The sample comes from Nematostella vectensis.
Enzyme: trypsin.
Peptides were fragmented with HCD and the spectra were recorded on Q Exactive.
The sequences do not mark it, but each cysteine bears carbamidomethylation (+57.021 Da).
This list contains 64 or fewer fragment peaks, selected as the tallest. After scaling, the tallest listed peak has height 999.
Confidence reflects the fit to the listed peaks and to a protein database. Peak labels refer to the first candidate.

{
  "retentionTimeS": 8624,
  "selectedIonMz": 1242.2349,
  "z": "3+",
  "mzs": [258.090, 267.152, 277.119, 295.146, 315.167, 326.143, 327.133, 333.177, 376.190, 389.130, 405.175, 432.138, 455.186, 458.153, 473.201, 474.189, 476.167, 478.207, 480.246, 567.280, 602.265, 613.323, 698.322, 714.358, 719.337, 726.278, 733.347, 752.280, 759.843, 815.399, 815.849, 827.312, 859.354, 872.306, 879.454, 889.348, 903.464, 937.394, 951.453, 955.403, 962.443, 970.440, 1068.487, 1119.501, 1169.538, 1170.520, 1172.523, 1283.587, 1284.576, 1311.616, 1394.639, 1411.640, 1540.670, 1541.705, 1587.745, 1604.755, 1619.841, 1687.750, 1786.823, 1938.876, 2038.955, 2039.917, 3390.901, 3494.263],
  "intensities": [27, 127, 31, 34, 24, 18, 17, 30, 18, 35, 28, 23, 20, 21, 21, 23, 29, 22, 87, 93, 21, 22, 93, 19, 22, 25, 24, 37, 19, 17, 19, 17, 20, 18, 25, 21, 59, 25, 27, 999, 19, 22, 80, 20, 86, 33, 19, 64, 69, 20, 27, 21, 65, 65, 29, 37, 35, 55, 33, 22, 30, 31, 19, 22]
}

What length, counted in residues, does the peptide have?
31 residues long.

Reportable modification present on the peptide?
The answer is no.

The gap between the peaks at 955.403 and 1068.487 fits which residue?
The separation is 113.084, consistent with leucine or isoleucine (L/I) at residue mass 113.084.

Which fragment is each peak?
y3 = 333.177, y4 = 480.246, y5 = 567.280, y6 = 698.322, y8 = 955.403, y8^2+ = 478.207, y9 = 1068.487, y10 = 1169.538, y11 = 1283.587, y12 = 1411.640, y13 = 1540.670, y14 = 1687.750, y15 = 1786.823, b2 = 295.146, b6 = 726.278, b7 = 889.348, b16 = 1938.876, y3-H2O = 315.167, y8-H2O = 937.394, b7-NH3 = 872.306, a2 = 267.152, int. PC = 258.090, int. FE = 277.119, int. VFE = 376.190, int. PCM = 389.130, int. FEQ = 405.175, int. SDND = 432.138, int. EQNT = 473.201, int. PCMS = 476.167, int. PCMSFE = 752.280

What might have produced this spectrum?
FFSDNDYFGLDKENFVVFEQNTIPCMSFEGK 99%

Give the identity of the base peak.
The peak at m/z 955.403 belongs to y8, i.e. the last 8 residues (PCMSFEGK), charge 1+.

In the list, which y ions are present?
y3, y4, y5, y6, y8, y9, y10, y11, y12, y13, y14 and y15.

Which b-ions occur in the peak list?
b2, b6, b7 and b16.